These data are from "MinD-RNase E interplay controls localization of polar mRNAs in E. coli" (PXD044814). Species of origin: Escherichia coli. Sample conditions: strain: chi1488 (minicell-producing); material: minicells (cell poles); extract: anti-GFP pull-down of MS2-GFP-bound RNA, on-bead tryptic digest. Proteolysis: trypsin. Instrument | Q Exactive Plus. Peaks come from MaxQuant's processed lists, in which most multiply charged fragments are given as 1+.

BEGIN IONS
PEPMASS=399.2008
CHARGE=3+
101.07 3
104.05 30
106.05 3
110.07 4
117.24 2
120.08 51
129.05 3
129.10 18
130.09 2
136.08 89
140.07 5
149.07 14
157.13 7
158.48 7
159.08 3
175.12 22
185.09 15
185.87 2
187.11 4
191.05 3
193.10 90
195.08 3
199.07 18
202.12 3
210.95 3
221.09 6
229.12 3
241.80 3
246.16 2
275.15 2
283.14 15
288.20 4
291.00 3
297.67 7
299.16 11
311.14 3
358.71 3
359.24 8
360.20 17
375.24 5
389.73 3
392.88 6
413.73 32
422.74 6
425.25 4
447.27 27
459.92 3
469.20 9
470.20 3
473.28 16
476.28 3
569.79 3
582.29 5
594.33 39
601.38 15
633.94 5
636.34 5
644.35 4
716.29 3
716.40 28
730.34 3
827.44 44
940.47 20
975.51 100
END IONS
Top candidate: GYMQDKLNAR
Certainty: 0.99
Alternatives: none in contention
Modifications: none
Chemical formula: C50H82N16O16S
Error: -0.8 ppm
Share of listed intensity explained: 54%
Backbone bonds with an ion: 9 of 9
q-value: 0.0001
From protein: Metalloprotease TldD (tldD, P0AGG8)
Location: 331-340
Protein's organism: Escherichia coli
Measured neutral mass: 1194.581 Da
Stretches of unproven order: none
Ion assignments:
| m/z | ion |
|---|---|
| 975.51 | y8 |
| 193.10 | a2 |
| 136.08 | Imm-Y |
| 827.44 | y7-NH3 |
| 413.73 | y7-H2O 2+ |
| 104.05 | Imm-M |
| 175.12 | y1 |
| 360.20 | y3 |
| 473.28 | y4 |
| 601.38 | y5 |
| 422.74 | y7 2+ |
| 221.09 | b2 |
| 101.07 | Imm-Q |
| 569.79 | y9 2+ |
| 358.71 | y6 2+ |
| 246.16 | y2 |